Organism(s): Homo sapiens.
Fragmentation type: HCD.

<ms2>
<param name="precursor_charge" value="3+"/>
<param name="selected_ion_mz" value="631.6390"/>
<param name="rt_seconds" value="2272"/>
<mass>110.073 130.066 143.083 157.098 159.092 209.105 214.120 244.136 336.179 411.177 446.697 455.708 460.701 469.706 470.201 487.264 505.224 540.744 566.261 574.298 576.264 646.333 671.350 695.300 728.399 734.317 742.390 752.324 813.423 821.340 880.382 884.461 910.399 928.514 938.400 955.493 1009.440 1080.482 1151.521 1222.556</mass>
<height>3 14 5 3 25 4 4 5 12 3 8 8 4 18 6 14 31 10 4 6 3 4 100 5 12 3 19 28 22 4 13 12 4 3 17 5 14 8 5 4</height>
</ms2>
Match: HALEDEGWAAAAPSPGSAR
Confidence: firm, 99%
Chemical formula: C81H121N25O28
Calculated monoisotopic mass: 1891.8813 Da
Share of listed intensity explained: 82%
Protein: Cdc42 effector protein 4 (CDC42EP4, Q9H3Q1)
Location: 279-297
Species: Homo sapiens
Neutral mass: 1891.895 Da
Order not fixed by the main ion series: H1-A2, L3-D5, P15-R19
Fragment assignments: imm(H) 110.073, internal AA 143.083, imm(W) 159.092, b(2) 209.105, internal AAA 214.120, y(5)++ 244.136, y(7)++ 336.179, b(8)-H2O++ 460.701, b(8)++ 469.706, y(5) 487.264, b(9)++ 505.224, b(10)++ 540.744, b(5) 566.261, y(6) 574.298, b(11)++ 576.264, y(7) 671.350, b(6) 695.300, b(7)-H2O 734.317, y(8) 742.390, b(7) 752.324, y(9) 813.423, y(10) 884.461, b(8) 938.400, y(11) 955.493, b(9) 1009.440, b(10) 1080.482, b(11) 1151.521, b(12) 1222.556